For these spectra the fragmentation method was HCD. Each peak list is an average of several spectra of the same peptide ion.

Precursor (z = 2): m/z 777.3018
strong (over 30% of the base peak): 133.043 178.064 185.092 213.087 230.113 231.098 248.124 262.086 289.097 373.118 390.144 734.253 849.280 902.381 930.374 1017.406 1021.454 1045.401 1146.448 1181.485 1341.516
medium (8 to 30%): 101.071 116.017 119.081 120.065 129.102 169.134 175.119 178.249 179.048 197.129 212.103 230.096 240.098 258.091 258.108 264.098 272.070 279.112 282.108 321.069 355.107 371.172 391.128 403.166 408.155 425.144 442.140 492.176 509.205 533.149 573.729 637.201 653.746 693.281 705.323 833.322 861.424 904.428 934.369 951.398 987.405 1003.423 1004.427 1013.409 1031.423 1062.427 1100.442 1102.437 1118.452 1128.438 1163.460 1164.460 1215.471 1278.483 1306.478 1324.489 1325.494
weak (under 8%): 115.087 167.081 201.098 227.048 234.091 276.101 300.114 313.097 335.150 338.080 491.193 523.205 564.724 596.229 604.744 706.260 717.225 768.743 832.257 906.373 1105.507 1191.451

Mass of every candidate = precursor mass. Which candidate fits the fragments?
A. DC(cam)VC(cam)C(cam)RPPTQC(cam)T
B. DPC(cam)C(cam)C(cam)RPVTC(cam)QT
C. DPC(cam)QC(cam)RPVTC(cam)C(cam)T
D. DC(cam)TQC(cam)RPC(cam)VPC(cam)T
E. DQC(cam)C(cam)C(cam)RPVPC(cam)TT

Answer: B, DPC(cam)C(cam)C(cam)RPVTC(cam)QT. Matched b and y ions per candidate: 7 for A, 20 for B, 6 for C, 1 for D and 1 for E.

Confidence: 0.99
Annotation:
* 120.065 = y1
* 248.124 = y2
* 408.155 = y3
* 509.205 = y4
* 705.323 = y6
* 861.424 = y7
* 1021.454 = y8
* 1181.485 = y9
* 1341.516 = y10
* 213.087 = b2
* 373.118 = b3
* 533.149 = b4
* 849.280 = b6
* 425.144 = b6²⁺
* 1045.401 = b8
* 523.205 = b8²⁺
* 1146.448 = b9
* 573.729 = b9²⁺
* 1306.478 = b10
* 653.746 = b10²⁺
* 230.113 = y2-H2O
* 231.098 = y2-NH3
* 390.144 = y3-H2O
* 391.128 = y3-NH3
* 491.193 = y4-H2O
* 492.176 = y4-NH3
* 1004.427 = y8-NH3
* 1164.460 = y9-NH3
* 1324.489 = y10-NH3
* 355.107 = b3-H2O
* 832.257 = b6-NH3
* 1128.438 = b9-H2O
* 564.724 = b9-H2O²⁺
* 185.092 = a2
* 1017.406 = a8
* 1118.452 = a9
* 1278.483 = a10
* 169.134 = internal PV-CO
* 197.129 = internal PV
* 230.096 = internal PC(cam)-CO
* 234.091 = internal TC(cam)-CO
* 258.091 = internal PC(cam)
* 262.086 = internal TC(cam)
* 289.097 = internal C(cam)Q
* 321.069 = internal C(cam)C(cam)
* 637.201 = internal C(cam)C(cam)C(cam)R
* 734.253 = internal PC(cam)C(cam)C(cam)R
* 101.071 = Q immonium
* 133.043 = C(cam) immonium
* 1325.494 = y10-NH3+i